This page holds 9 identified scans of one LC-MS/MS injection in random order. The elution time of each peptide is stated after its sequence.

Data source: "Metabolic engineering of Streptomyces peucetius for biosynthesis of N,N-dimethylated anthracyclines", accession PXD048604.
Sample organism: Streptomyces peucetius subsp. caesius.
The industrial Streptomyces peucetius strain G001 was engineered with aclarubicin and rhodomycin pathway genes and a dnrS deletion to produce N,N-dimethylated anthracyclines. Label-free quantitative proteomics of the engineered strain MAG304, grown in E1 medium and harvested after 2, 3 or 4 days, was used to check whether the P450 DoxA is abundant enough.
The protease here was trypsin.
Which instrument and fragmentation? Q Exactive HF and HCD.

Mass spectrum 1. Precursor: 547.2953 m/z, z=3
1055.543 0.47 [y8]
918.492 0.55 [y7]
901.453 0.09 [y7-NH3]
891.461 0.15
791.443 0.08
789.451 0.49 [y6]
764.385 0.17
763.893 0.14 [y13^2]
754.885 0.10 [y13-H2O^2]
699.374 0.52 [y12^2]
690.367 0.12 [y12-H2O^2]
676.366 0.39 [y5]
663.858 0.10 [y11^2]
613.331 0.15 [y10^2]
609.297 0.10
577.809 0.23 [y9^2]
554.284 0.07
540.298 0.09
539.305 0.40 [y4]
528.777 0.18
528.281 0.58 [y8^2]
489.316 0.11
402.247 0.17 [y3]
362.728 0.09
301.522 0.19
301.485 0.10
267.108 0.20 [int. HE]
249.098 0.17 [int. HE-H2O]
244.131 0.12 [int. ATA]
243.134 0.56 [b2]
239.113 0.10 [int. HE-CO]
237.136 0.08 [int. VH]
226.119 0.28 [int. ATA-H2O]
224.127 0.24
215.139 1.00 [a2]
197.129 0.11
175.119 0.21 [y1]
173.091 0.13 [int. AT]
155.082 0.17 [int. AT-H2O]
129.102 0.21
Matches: {"LEATAVHELHHNLR": "99%"}
RT (min): 25.6

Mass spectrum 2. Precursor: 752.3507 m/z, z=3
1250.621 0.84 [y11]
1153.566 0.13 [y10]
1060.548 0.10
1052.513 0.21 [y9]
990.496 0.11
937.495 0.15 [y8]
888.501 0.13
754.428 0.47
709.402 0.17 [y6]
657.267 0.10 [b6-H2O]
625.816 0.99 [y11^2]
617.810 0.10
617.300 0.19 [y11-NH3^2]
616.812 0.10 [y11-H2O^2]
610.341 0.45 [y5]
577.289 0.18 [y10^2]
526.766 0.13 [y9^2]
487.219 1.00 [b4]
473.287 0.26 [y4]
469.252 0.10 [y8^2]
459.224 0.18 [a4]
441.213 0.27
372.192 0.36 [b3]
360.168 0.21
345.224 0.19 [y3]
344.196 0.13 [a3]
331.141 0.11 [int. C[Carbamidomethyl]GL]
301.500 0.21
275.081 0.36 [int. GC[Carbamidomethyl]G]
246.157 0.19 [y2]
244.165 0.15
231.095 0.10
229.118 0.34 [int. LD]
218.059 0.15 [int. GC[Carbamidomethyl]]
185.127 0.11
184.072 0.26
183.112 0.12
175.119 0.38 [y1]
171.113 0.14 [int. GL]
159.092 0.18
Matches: {"[Gln->pyro-Glu]-QFLDMGC[Carbamidomethyl]GLPTDNNVHQVAR": "99%"}
RT (min): 55.5

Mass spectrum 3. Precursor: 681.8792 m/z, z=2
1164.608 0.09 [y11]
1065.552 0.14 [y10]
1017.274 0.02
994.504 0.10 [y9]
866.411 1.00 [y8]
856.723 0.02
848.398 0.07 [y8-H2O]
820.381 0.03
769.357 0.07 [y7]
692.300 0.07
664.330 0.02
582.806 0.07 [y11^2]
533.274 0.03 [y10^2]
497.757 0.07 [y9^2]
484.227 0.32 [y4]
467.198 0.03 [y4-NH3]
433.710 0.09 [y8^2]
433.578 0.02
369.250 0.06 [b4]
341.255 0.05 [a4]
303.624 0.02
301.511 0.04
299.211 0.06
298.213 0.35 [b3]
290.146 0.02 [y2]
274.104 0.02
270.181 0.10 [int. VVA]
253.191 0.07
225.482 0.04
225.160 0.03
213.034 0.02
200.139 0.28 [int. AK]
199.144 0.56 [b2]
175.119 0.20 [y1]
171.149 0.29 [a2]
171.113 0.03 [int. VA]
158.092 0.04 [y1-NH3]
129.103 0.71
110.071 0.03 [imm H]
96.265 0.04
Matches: {"VVVAKPGLDGHDR": "99%"}
RT (min): 22.7

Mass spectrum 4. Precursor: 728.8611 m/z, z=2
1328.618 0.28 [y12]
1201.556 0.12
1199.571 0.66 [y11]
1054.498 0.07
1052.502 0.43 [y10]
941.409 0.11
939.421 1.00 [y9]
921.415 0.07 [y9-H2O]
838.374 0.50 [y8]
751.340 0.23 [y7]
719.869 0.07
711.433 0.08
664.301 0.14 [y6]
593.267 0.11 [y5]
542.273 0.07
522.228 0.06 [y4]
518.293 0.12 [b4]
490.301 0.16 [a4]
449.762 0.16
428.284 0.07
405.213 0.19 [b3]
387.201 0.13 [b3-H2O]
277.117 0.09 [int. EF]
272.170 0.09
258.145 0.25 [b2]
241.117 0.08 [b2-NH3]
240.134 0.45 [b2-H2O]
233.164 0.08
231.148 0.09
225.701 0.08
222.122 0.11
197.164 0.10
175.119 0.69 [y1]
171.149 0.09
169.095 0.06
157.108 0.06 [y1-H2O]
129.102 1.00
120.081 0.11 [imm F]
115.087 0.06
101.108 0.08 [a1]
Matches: {"KEFITSSAATMDR": "99%"}
RT (min): 30.3

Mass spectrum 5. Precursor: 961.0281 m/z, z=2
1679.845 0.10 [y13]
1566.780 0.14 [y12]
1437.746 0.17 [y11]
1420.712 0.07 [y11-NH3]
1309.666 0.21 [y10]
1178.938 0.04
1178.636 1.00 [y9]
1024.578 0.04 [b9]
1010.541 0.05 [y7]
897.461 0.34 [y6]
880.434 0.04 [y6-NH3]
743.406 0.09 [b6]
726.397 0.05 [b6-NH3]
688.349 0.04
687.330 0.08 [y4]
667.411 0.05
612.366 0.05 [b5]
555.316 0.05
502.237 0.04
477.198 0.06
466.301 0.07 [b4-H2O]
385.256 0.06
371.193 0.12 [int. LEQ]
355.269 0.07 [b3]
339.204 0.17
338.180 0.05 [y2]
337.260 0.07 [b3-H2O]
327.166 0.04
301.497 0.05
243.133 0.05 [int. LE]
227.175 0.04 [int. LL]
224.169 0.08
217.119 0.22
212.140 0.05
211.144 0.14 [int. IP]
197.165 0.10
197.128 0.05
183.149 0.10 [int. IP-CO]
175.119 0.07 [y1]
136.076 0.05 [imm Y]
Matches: {"KLLEQMPAIPLWYYR": "99%"}
RT (min): 64.1

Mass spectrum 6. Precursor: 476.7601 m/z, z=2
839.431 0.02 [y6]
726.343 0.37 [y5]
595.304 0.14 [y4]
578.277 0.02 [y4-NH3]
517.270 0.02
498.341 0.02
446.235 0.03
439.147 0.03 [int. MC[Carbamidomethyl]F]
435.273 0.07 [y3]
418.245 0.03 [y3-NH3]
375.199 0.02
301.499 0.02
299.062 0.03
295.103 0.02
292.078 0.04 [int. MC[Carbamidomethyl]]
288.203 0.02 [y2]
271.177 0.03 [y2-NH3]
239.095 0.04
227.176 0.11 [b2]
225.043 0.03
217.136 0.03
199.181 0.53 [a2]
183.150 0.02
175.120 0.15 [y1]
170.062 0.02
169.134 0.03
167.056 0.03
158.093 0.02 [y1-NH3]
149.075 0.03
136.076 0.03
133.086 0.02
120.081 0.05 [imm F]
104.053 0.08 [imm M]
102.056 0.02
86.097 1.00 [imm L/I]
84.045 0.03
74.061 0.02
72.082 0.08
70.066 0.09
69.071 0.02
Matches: {"LIMC[Carbamidomethyl]FLR": "99%"}
RT (min): 54.8

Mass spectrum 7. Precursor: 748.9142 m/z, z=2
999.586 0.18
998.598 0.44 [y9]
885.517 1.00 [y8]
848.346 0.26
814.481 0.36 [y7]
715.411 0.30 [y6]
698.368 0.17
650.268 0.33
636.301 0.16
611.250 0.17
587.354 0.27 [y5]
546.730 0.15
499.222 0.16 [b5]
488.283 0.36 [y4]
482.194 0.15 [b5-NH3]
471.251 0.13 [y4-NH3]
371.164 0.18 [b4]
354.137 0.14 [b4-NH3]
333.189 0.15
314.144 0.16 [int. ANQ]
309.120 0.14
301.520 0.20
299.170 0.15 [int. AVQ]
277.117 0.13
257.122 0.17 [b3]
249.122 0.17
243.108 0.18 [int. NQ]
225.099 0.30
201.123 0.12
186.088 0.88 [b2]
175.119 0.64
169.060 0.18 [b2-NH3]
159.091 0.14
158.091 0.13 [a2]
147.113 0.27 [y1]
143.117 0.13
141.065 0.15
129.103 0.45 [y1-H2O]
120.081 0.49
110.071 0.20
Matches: {"ANANQIAVQVNNLK": "99%"}
RT (min): 38.3

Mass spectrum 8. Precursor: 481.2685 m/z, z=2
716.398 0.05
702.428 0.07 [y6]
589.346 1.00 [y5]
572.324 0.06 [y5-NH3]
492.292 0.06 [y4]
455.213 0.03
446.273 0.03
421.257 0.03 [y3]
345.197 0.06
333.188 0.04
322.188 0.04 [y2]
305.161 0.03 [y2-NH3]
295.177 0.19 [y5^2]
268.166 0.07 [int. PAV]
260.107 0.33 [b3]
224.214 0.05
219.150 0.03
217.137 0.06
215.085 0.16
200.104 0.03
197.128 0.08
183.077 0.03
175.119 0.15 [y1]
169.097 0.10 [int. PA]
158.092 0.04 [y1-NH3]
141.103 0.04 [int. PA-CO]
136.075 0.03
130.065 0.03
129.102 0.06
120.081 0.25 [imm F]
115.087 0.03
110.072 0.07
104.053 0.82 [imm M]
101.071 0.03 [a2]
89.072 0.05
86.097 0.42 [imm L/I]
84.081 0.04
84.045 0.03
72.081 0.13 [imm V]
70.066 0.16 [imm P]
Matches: {"AGMLPAVFR": "99%"}
RT (min): 51.2

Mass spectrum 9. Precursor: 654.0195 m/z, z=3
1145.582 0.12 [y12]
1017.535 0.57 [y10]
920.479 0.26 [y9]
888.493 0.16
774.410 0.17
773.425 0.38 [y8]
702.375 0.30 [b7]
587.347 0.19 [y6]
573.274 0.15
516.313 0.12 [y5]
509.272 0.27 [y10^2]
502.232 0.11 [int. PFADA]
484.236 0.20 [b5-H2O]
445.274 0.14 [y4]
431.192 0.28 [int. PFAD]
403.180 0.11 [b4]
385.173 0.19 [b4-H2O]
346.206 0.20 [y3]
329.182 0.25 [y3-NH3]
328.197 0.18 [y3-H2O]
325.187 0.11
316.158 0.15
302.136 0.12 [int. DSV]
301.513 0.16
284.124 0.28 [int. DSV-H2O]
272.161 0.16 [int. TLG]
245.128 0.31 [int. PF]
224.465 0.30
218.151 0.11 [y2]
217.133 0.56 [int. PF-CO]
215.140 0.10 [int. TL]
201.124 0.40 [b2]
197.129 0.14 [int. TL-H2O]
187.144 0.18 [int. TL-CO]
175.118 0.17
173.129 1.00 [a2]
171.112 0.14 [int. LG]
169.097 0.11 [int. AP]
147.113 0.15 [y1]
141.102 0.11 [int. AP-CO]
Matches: {"SIDSVVTLGAPFADAAVQAK": "99%"}
RT (min): 60.3